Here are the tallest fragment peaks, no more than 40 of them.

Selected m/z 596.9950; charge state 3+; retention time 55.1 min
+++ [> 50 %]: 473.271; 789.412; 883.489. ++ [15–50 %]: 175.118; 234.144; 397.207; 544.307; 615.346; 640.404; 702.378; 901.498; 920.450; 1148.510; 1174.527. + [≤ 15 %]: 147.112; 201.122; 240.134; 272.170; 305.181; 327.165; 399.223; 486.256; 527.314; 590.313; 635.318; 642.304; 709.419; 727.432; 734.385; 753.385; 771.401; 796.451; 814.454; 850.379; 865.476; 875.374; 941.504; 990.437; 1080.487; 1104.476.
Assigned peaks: y1 = 147.112, y2 = 234.144, y3 = 305.181, y5 = 473.271, y6 = 544.307, y7 = 615.346, y8 = 702.378, y9 = 789.412, b5 = 527.314, b6 = 640.404, b7 = 727.432, b8 = 814.454, b9 = 901.498, y9-H2O = 771.401, b7-H2O = 709.419, b8-H2O = 796.451, b8-NH3 2+ = 399.223, b9-H2O = 883.489, b16-NH3 2+ = 734.385, internal SL = 201.122, internal AAP = 240.134, internal SAAP = 327.165, internal PTSLS = 486.256
Best candidate: KLPTSLSSSVSSAAPAASK
Estimated confidence: firm, 99%
Also possible: n/a
Formula: C76H133N21O28
Intensity explained: 71%
Cleavages seen: 13 of 18
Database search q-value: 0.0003
Neutral mass: 1787.963 Da
Residues whose order the peaks leave open: K1-S5, P15-A16

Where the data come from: The sample: organism: Cuerna striata; material: spermatostyles (pooled from several males); extract: SDS-PAGE gel slice, in-gel tryptic digest; fraction: gel slice 4. Protein digestion was performed with trypsin. Analysis was carried out on Orbitrap Fusion Lumos.